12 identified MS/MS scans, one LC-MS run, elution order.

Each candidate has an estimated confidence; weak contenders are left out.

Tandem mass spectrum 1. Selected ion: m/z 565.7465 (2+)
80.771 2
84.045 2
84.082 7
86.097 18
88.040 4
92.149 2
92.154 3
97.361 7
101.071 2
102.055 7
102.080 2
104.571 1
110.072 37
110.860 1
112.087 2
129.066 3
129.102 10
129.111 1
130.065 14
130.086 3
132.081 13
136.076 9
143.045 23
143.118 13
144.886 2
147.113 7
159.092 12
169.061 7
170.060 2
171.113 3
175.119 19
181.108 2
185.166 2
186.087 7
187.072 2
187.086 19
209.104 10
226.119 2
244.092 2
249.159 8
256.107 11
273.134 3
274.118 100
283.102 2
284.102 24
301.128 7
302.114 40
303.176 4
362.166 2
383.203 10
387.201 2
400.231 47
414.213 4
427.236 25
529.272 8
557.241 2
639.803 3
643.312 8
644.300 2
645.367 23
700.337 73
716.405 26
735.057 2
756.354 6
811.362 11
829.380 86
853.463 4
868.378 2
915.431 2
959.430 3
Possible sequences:
  DWEGNEPQR (0.99)
Theoretical neutral mass: 1129.4789 Da | Bond coverage: 7 of 8 | Source protein: Catalase-peroxidase (katG, A1B4Z0) | Position in protein: 498-506
Peak annotations: imm(E-H2O) (84.045), a1 (88.040), imm(Q) (101.071), imm(E) (102.055), imm(R-NH3) (112.087), imm(W) (159.092), int(EG-H2O) (169.061), y1 (175.119), int(EG) (187.072), int(PQ) (226.119), int(NE) (244.092), a2 (274.118), b2-H2O (284.102), b2 (302.114), y2 (303.176), y3-NH3 (383.203), y3 (400.231), y4 (529.272), y5 (643.312), y6 (700.337), y7-H2O (811.362), y7 (829.380)

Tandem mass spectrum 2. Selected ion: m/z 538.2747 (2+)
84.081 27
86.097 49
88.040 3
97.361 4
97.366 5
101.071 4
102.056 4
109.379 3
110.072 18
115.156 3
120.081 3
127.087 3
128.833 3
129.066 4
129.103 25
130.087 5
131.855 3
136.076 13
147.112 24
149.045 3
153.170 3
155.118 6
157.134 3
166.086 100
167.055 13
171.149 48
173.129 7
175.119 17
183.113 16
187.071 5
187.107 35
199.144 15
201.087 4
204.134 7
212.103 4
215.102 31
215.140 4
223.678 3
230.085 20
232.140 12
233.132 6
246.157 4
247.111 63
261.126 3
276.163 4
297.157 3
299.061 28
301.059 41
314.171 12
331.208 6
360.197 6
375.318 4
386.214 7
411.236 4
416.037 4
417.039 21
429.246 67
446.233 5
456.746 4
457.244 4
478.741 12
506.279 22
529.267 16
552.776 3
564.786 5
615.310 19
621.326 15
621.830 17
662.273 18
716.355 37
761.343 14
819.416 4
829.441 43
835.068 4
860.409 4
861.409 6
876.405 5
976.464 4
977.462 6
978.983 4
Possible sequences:
  VM[Oxidation]LTGEPGAGK (0.99)
Theoretical neutral mass: 1074.5379 Da | Bond coverage: 6 of 10 | Source protein: Nif-specific regulatory protein (Pden_4127, A1B9J7) | Position in protein: 165-175
Peak annotations: imm(K-NH3) (84.081), imm(L/I) (86.097), imm(E) (102.056), y1-H2O (129.103), y1-NH3 (130.087), y1 (147.112), b2-CH4SO (183.113), y2-NH3 (187.107), y2 (204.134), b2 (247.111), b3 (360.197), y5 (429.246), parent-CH4SO^2 (506.279), parent-H2O^2 (529.267), y7 (615.310), y8 (716.355), y9 (829.441)

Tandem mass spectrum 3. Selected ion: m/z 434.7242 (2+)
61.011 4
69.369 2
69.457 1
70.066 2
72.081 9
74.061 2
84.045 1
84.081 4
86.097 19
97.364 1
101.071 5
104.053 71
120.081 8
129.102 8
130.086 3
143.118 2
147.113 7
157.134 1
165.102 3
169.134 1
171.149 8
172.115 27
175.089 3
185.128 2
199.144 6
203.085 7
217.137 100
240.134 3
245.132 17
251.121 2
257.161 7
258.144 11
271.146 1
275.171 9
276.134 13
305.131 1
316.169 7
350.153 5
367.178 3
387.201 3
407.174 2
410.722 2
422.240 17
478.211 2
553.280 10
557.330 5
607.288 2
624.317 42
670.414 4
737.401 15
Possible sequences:
  MLAMFQK (0.99)
Theoretical neutral mass: 867.4347 Da | Bond coverage: 6 of 6 | Source protein: NAD(P) transhydrogenase subunit alpha (Pden_4048, A1B9C0) | Position in protein: 517-523
Peak annotations: imm(Q-NH3) (84.045), imm(K-NH3) (84.081), imm(L/I) (86.097), imm(Q) (101.071), imm(M) (104.053), imm(F) (120.081), y1-H2O (129.102), y1-NH3 (130.086), y1 (147.113), int(LA-CO) (157.134), int(AM-CO) (175.089), int(LA) (185.128), int(AM) (203.085), a2 (217.137), b2 (245.132), y2-H2O (257.161), y2-NH3 (258.144), y2 (275.171), int(FQ) (276.134), b3 (316.169), int(AMF) (350.153), int(MFQ) (407.174), y3 (422.240), int(AMFQ) (478.211), y4 (553.280), y5-NH3 (607.288), y5 (624.317), y6 (737.401)

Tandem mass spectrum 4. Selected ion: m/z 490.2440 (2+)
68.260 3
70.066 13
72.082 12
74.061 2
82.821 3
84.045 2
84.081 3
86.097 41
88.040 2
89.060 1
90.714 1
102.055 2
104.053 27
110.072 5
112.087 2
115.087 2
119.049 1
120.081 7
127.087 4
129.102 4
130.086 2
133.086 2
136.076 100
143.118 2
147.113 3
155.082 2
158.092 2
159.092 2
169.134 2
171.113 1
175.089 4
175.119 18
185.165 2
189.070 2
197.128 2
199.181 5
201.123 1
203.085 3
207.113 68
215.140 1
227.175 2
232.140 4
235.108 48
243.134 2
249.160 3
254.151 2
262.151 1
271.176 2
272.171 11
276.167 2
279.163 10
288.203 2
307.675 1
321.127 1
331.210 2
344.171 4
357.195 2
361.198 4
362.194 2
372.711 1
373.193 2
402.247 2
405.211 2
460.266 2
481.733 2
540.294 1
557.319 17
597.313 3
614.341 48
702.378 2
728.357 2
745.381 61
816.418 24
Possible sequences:
  YAMGPVWR (0.99)
Theoretical neutral mass: 978.4746 Da | Bond coverage: 7 of 7 | Source protein: Histidine--tRNA ligase (hisS, A1B3C5) | Position in protein: 119-126
Peak annotations: imm(P) (70.066), imm(V) (72.082), imm(M) (104.053), imm(R-NH3) (112.087), int(GP-CO) (127.087), imm(Y) (136.076), int(GP) (155.082), y1-NH3 (158.092), imm(W) (159.092), int(PV-CO) (169.134), int(AM-CO) (175.089), y1 (175.119), int(MG) (189.070), int(PV) (197.128), int(AM) (203.085), a2 (207.113), b2 (235.108), int(GPV) (254.151), y4^2 (279.163), y5^2 (307.675), y2-NH3 (344.171), y2 (361.198), y6^2 (373.193), y3 (460.266), parent-NH3^2 (481.733), y4-NH3 (540.294), y4 (557.319), y5-NH3 (597.313), y5 (614.341), y6-NH3 (728.357), y6 (745.381), y7 (816.418)

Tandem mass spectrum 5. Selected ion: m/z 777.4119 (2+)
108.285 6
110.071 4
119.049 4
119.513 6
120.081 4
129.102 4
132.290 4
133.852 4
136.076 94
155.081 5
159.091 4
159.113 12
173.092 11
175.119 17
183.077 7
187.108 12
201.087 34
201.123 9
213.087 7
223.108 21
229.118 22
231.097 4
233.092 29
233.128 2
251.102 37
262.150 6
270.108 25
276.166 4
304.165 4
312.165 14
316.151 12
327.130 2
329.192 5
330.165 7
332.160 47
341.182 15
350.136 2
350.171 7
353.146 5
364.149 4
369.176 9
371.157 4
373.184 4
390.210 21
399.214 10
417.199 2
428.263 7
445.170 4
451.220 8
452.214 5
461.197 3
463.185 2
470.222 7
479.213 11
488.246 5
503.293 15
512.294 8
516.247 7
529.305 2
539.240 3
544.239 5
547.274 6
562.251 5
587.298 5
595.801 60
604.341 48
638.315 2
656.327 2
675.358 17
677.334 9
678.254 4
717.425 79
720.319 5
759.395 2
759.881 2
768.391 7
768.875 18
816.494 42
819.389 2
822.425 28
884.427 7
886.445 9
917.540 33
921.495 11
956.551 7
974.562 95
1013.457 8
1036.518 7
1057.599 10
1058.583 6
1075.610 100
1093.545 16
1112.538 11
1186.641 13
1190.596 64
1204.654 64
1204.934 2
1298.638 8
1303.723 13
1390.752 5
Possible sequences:
  YSVETGTVLTINTR (0.99)
Theoretical neutral mass: 1552.8097 Da | Bond coverage: 13 of 13 | Source protein: Aconitase (Pden_4567, A1BAT6) | Position in protein: 323-336
Peak annotations: imm(Y) (136.076), int(SV-CO) (159.113), y1 (175.119), int(SV) (187.108), int(TV) (201.123), int(ET-H2O) (213.087), a2 (223.108), int(VE) (229.118), int(ET) (231.097), b2-H2O (233.092), b2 (251.102), y2 (276.166), int(SVE) (316.151), int(VET) (330.165), b3-H2O (332.160), b3 (350.171), y3-NH3 (373.184), y3 (390.210), int(SVET) (417.199), a4 (451.220), b4 (479.213), y4 (503.293), y10-H2O^2 (529.305), b5-H2O (562.251), y5 (604.341), y6 (717.425), b7-H2O (720.319), y7 (816.494), b8-H2O (819.389), y8 (917.540), y9-H2O (956.551), y9 (974.562), y10-H2O (1057.599), y10-NH3 (1058.583), y10 (1075.610), y11-H2O (1186.641), y11 (1204.654), y12 (1303.723), y13 (1390.752)

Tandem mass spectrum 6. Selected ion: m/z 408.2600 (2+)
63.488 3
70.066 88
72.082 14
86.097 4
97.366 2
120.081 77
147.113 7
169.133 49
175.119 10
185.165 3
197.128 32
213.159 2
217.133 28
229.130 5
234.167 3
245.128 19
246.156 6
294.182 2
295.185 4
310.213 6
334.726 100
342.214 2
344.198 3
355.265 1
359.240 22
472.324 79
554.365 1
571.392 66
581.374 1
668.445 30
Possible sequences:
  FPVLLAR (0.99)
Theoretical neutral mass: 814.5065 Da | Bond coverage: 6 of 6 | Source protein: Two component transcriptional regulator, winged helix family (Pden_2374, A1B4M0) | Position in protein: 110-116
Peak annotations: imm(P) (70.066), imm(V) (72.082), imm(L/I) (86.097), imm(F) (120.081), int(PV-CO) (169.133), y1 (175.119), int(VL-CO) (185.165), int(PV) (197.128), int(VL) (213.159), a2 (217.133), y2-NH3 (229.130), b2 (245.128), y2 (246.156), int(PVL) (310.213), y6^2 (334.726), y3-NH3 (342.214), b3 (344.198), y3 (359.240), y4 (472.324), y5-NH3 (554.365), y5 (571.392), y6 (668.445)

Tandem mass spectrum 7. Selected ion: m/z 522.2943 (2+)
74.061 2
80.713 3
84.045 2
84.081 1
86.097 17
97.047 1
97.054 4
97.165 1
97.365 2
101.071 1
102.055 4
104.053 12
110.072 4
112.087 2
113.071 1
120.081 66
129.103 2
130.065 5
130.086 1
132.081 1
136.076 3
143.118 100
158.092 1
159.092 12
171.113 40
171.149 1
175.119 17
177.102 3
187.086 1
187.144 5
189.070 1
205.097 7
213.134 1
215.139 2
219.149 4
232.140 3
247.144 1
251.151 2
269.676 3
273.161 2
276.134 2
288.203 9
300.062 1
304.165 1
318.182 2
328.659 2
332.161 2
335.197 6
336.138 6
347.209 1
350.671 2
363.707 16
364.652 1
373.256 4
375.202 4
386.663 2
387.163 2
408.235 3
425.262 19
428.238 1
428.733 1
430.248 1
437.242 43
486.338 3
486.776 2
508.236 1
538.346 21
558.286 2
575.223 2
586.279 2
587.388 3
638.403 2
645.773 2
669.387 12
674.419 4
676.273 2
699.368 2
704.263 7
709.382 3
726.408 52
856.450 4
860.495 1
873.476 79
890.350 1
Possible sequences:
  AVFGMLHLR (0.99)
Theoretical neutral mass: 1042.5746 Da | Bond coverage: 8 of 8 | Source protein: Amino acid/amide ABC transporter ATP-binding protein 2, HAAT family (Pden_3930, A1B902) | Position in protein: 50-58
Peak annotations: imm(L/I) (86.097), imm(M) (104.053), imm(H) (110.072), imm(R-NH3) (112.087), imm(F) (120.081), a2 (143.118), y1-NH3 (158.092), b2 (171.113), y1 (175.119), int(FG-CO) (177.102), int(GM) (189.070), int(FG) (205.097), int(VF-CO) (219.149), int(VF) (247.144), int(LH) (251.151), y4^2 (269.676), y2 (288.203), int(VFG) (304.165), b3 (318.182), y5^2 (335.197), int(FGM) (336.138), a4 (347.209), y6^2 (363.707), b4 (375.202), y3-NH3 (408.235), y3 (425.262), y7-NH3^2 (428.733), y7^2 (437.242), y8^2 (486.776), y4 (538.346), y5 (669.387), y6-NH3 (709.382), y6 (726.408), y7-NH3 (856.450), y7 (873.476)

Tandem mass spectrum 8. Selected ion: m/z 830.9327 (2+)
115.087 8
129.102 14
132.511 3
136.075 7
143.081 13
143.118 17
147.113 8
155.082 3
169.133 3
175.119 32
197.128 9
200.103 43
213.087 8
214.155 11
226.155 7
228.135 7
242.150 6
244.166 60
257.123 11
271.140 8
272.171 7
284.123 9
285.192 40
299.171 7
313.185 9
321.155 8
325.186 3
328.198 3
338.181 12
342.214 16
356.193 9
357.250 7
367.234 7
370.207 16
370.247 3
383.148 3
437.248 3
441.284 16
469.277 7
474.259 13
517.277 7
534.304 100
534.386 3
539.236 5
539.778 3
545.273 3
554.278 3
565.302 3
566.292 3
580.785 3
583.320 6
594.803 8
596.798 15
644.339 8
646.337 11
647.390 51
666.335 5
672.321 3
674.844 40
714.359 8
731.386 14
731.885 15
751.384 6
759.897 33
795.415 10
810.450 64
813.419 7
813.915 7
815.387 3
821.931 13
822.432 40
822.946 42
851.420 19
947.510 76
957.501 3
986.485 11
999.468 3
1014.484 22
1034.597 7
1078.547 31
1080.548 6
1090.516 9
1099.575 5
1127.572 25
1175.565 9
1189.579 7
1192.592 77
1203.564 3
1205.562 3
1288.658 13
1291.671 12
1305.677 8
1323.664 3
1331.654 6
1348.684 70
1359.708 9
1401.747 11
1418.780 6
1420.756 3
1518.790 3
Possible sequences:
  AAGIGVNMHYLPVYR (0.99)
Theoretical neutral mass: 1659.8555 Da | Bond coverage: 14 of 14 | Source protein: DegT/DnrJ/EryC1/StrS aminotransferase (Pden_3557, A1B7Y3) | Position in protein: 320-334
Peak annotations: a2 (115.087), imm(Y) (136.075), b2 (143.081), int(PV-CO) (169.133), y1 (175.119), int(PV) (197.128), b3 (200.103), int(GIG) (228.135), int(AGI) (242.150), int(GVN) (271.140), a4 (285.192), int(AGIG) (299.171), b4 (313.185), y2-NH3 (321.155), y2 (338.181), a5 (342.214), b5 (370.207), int(NMH) (383.148), y3 (437.248), a6 (441.284), b6 (469.277), y7^2 (474.259), y4-NH3 (517.277), y4 (534.304), y8^2 (539.778), b7-NH3 (566.292), b7 (583.320), y9^2 (596.798), y10^2 (646.337), y5 (647.390), y11-NH3^2 (666.335), y11^2 (674.844), b8 (714.359), y12^2 (731.386), y12^2 isotope (731.885), y13-NH3^2 (751.384), y13^2 (759.897), y14^2 (795.415), y6 (810.450), parent-H2O^2 (821.931), b9 (851.420), y7 (947.510), a10 (986.485), b10 (1014.484), y8 (1078.547), a11 (1099.575), b11 (1127.572), y9-NH3 (1175.565), y9 (1192.592), y10 (1291.671), b13-H2O (1305.677), y11-NH3 (1331.654), y11 (1348.684), y13 (1518.790)

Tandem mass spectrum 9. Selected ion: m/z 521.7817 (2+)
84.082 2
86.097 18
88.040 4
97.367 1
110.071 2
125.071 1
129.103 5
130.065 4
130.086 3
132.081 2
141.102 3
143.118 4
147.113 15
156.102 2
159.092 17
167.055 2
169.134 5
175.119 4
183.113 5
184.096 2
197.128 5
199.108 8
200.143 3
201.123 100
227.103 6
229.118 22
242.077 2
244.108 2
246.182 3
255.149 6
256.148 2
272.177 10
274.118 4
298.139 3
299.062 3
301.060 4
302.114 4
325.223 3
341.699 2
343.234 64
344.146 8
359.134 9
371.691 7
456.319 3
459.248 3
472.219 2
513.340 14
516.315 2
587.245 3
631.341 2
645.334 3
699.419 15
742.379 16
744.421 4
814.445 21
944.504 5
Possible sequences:
  DLDWGIPVK (0.99)
Theoretical neutral mass: 1041.5495 Da | Bond coverage: 7 of 8 | Source protein: Methionine--tRNA ligase (metG, A1B3P3) | Position in protein: 236-244
Peak annotations: imm(K-NH3) (84.082), imm(L/I) (86.097), a1 (88.040), y1-H2O (129.103), y1-NH3 (130.086), y1 (147.113), imm(W) (159.092), int(PV-CO) (169.134), int(PV) (197.128), a2 (201.123), b2 (229.118), int(WG) (244.108), y2 (246.182), int(DW-CO) (274.118), int(DW) (302.114), y3-H2O (325.223), y6-NH3^2 (341.699), y3 (343.234), b3 (344.146), int(DWG) (359.134), y4 (456.319), int(LDWG) (472.219), y5 (513.340), b5 (587.245), y6 (699.419), y7 (814.445)

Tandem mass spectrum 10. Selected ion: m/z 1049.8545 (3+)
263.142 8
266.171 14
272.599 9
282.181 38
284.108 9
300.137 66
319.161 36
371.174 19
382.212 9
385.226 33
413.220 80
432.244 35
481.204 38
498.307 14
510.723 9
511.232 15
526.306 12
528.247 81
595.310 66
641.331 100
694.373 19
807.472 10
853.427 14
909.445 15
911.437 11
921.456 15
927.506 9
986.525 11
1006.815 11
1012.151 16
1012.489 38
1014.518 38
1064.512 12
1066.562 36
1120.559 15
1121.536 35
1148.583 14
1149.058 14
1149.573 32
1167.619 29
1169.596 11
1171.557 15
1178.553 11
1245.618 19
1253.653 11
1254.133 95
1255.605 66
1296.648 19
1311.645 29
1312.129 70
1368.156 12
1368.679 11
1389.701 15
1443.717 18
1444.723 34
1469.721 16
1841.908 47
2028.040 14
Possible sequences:
  IPAMIDPNGPDGKPMGLFETGAMLVYLGDK (0.99)
Theoretical neutral mass: 3146.5491 Da | Bond coverage: 18 of 29 | Source protein: Glutathione S-transferase, N-terminal domain (Pden_2264, A1B4B2) | Position in protein: 77-106
Peak annotations: b3 (282.181), int(PAM) (300.137), y3 (319.161), a4 (385.226), b4 (413.220), y4 (432.244), int(PNGPD) (481.204), a5 (498.307), b5 (526.306), int(PAMID) (528.247), y5 (595.310), b6 (641.331), y6 (694.373), y7 (807.472), b9 (909.445), y17^2 (921.456), y10 (1066.562), b11 (1121.536), y22^2 (1148.583), y11 (1167.619), b12 (1178.553), y24-NH3^2 (1245.618), y24^2 (1254.133), y12 (1296.648), y25^2 (1311.645), y26^2 (1368.156), y13 (1443.717), y17 (1841.908)

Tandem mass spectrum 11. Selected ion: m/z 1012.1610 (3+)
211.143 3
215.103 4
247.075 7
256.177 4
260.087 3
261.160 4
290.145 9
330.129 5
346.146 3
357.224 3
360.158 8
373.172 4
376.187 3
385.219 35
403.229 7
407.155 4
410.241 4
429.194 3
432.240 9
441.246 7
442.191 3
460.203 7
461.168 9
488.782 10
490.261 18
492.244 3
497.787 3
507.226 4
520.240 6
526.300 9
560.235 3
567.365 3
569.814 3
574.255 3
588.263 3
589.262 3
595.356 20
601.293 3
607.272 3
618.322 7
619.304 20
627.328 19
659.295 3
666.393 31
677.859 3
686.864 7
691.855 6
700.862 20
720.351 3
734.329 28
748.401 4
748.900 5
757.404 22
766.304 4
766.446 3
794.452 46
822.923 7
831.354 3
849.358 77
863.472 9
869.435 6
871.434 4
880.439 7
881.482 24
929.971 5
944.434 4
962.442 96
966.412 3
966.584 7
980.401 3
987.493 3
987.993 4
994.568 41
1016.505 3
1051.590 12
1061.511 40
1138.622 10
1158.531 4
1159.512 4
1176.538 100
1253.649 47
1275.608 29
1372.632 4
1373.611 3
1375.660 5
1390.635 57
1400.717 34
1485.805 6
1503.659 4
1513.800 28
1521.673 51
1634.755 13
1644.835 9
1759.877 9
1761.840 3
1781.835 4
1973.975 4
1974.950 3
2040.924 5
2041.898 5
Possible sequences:
  RVEPLAQSLGSDFLMDVDVLDDESLDR (0.99)
Theoretical neutral mass: 3033.4601 Da | Bond coverage: 23 of 26 | Source protein: Enoyl-[acyl-carrier-protein] reductase [NADH] (Pden_1651, A1B2K4) | Position in protein: 48-74
Peak annotations: int(PL) (211.143), int(DV) (215.103), int(MD) (247.075), b2 (256.177), int(GSD) (260.087), int(FL) (261.160), y2 (290.145), int(DVD) (330.129), int(MDV) (346.146), a3 (357.224), int(LMD) (360.158), int(LGSD) (373.172), int(DFL) (376.187), b3 (385.219), y3 (403.229), int(GSDF) (407.155), int(PLAQ) (410.241), int(DVDV) (429.194), b8-H2O^2 (432.240), b8^2 (441.246), int(MDVD) (461.168), b9-H2O^2 (488.782), y4 (490.261), b9^2 (497.787), int(DFLM) (507.226), b10^2 (526.300), a5 (567.365), b11^2 (569.814), b5 (595.356), y5-H2O (601.293), b12-H2O^2 (618.322), y5 (619.304), b12^2 (627.328), b6 (666.393), b13-H2O^2 (691.855), b13^2 (700.862), y6 (734.329), b14-H2O^2 (748.401), b14-H2O^2 isotope (748.900), b14^2 (757.404), b7 (794.452), b15^2 (822.923), y7-H2O (831.354), y7 (849.358), b8-H2O (863.472), b16-H2O^2 (871.434), b16^2 (880.439), b8 (881.482), b17^2 (929.971), y8-H2O (944.434), y8 (962.442), b18^2 (987.493), b18^2 isotope (987.993), b9 (994.568), b10 (1051.590), y9 (1061.511), b11 (1138.622), y10-H2O (1158.531), y10-NH3 (1159.512), y10 (1176.538), b12 (1253.649), y11 (1275.608), y12-H2O (1372.632), y12-NH3 (1373.611), y12 (1390.635), b13 (1400.717), a14 (1485.805), y13-H2O (1503.659), b14 (1513.800), y13 (1521.673), y14 (1634.755), b15 (1644.835), b16 (1759.877), y15 (1781.835), b18 (1973.975), y18 (2040.924)

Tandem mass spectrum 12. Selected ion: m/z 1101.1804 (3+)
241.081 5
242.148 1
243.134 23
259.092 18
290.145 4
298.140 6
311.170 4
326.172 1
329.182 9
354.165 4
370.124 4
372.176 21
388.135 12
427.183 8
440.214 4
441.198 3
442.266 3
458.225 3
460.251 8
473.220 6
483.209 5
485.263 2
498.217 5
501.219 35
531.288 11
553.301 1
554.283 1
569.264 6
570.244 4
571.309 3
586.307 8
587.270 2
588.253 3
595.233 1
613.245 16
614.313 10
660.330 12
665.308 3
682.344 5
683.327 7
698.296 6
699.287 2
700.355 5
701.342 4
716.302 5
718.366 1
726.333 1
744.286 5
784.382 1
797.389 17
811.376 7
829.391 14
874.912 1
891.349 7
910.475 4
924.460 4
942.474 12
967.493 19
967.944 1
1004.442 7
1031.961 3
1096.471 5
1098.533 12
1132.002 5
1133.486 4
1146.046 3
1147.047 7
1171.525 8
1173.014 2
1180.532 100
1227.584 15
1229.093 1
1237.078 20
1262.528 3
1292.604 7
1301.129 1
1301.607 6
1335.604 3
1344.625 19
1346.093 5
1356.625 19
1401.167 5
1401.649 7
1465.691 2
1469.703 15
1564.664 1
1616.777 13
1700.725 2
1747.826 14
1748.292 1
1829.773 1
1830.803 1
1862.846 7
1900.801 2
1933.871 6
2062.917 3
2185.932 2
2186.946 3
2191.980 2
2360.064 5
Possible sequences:
  IEEEISQLPAEEADMFLEEMGLHEAGLDR (0.99)
Theoretical neutral mass: 3300.5166 Da | Bond coverage: 25 of 28 | Source protein: Ribosome-binding ATPase YchF (ychF, A1AYV4) | Position in protein: 242-270
Peak annotations: int(EE-H2O) (241.081), int(QL) (242.148), b2 (243.134), int(EE) (259.092), y2 (290.145), int(PAE) (298.140), int(ISQ-H2O) (311.170), int(ISQ) (329.182), b3-H2O (354.165), int(EEE-H2O) (370.124), b3 (372.176), int(EEE) (388.135), int(PAEE) (427.183), int(ISQL) (442.266), int(EISQ) (458.225), y4 (460.251), a4 (473.220), b4-H2O (483.209), int(PAEEA) (498.217), b4 (501.219), y5 (531.288), a5 (586.307), int(PAEEAD) (613.245), b5 (614.313), y6 (660.330), b6-H2O (683.327), b6 (701.342), y7 (797.389), b7-H2O (811.376), b7 (829.391), y8 (910.475), b8-H2O (924.460), b8 (942.474), y9 (967.493), y18^2 (1031.961), y19^2 (1096.471), y10 (1098.533), y20^2 (1132.002), y21-H2O^2 (1171.525), y21^2 (1180.532), y11 (1227.584), y22^2 (1237.078), y23-NH3^2 (1292.604), y24-H2O^2 (1335.604), y24^2 (1344.625), y12 (1356.625), y25^2 (1401.167), y26^2 (1465.691), y13 (1469.703), y14 (1616.777), y15 (1747.826), y16 (1862.846), y17 (1933.871), y18 (2062.917), b19-NH3 (2186.946), y19 (2191.980), y21 (2360.064)

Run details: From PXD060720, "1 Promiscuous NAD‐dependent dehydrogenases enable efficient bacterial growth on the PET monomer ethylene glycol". The biological material was derived from Paracoccus denitrificans SD1. Cell pellets lysed in detergent with heat and sonication, reduced (TCEP), alkylated (iodoacetamide), SP3 cleanup and tryptic digest, C18 desalting; nanoLC C18 reversed-phase, Orbitrap, data-independent acquisition. Sample details: material: cells. Cleaved with trypsin. Instrument: Orbitrap Exploris 480 (fragmentation by HCD).